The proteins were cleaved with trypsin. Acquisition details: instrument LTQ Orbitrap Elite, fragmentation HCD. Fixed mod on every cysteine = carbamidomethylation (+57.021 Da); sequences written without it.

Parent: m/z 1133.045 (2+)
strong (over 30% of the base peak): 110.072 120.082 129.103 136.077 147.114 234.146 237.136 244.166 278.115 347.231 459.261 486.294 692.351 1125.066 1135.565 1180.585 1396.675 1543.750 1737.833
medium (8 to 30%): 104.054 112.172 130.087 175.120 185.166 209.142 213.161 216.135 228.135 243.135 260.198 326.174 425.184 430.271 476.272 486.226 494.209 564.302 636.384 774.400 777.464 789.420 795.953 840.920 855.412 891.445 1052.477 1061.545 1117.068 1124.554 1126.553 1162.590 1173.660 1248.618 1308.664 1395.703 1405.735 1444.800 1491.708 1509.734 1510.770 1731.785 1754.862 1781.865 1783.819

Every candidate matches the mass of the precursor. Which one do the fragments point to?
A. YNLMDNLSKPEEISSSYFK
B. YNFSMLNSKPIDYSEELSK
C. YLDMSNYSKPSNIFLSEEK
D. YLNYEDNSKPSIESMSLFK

B = YNFSMLNSKPIDYSEELSK. Matching the b and y ions to the spectrum gives 2 for A, 12 for B, 1 for C and 1 for D.

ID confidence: high, 99%
Peak annotations: y(1) 147.11; y(2) 234.15; y(3) 347.23; y(4) 476.27; y(6) 692.35; y(7) 855.41; y(10) 1180.59; y(11) 1308.66; y(12) 1395.70; y(13) 1509.73; b(2) 278.12; b(3) 425.18; y(1)-H2O 129.10; y(1)-NH3 130.09; y(2)-H2O 216.14; b(4)-H2O 494.21; internal-PID 326.17; immonium M 104.05; immonium F 120.08; immonium Y 136.08